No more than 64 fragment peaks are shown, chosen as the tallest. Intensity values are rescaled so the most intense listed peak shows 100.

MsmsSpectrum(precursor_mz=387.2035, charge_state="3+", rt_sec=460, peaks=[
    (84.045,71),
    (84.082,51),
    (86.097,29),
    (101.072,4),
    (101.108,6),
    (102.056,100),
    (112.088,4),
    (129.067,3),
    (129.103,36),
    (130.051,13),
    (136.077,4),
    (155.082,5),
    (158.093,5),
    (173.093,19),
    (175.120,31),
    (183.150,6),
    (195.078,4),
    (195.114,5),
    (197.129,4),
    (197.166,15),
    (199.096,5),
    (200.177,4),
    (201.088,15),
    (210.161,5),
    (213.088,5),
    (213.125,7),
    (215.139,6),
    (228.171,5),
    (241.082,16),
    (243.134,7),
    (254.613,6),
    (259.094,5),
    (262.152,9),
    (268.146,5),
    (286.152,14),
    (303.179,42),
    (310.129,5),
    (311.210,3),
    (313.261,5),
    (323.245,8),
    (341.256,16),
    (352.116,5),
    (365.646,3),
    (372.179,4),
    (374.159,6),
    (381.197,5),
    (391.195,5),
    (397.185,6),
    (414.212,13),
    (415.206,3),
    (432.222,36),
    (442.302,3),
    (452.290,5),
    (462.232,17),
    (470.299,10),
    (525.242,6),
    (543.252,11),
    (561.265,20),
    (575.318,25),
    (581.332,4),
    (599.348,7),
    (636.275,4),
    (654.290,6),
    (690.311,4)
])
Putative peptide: KVLEEEEQR
Match probability: 0.99
Mods: none | Mass error: +0.5 ppm | Matched intensity: 64% | Cleavages seen: 7 of 8 | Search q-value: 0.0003 | Protein's organism: Homo sapiens | Measured neutral mass: 1158.589 Da | Residues whose order the peaks leave open: K1-V2
Marked peaks: [(84.045, "E-H2O immonium"), (84.082, "K-NH3 immonium"), (86.097, "L/I immonium"), (101.072, "Q immonium"), (101.108, "a1"), (102.056, "E immonium"), (112.088, "R-NH3 immonium"), (158.093, "y1-NH3"), (175.120, "y1"), (200.177, "a2"), (210.161, "b2-H2O"), (228.171, "b2"), (286.152, "y2-NH3"), (303.179, "y2"), (313.261, "a3"), (323.245, "b3-H2O"), (341.256, "b3"), (372.179, "internal LEE"), (381.197, "prec-H2O^3"), (414.212, "y3-H2O"), (432.222, "y3"), (442.302, "a4"), (452.290, "b4-H2O"), (470.299, "b4"), (543.252, "y4-H2O"), (561.265, "y4"), (581.332, "b5-H2O"), (599.348, "b5"), (690.311, "y5")]

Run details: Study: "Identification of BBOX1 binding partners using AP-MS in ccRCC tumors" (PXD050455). Sample organism: Homo sapiens. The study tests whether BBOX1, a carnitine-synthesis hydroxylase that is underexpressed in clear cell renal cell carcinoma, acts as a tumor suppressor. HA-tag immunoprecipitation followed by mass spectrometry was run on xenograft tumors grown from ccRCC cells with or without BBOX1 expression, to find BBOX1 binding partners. Conditions of this sample: material: cell-derived xenograft tumor; extract: HA-agarose immunoprecipitate, tryptic digest. The sample was digested using trypsin. Note that the data were acquired on Q Exactive HF with HCD fragmentation.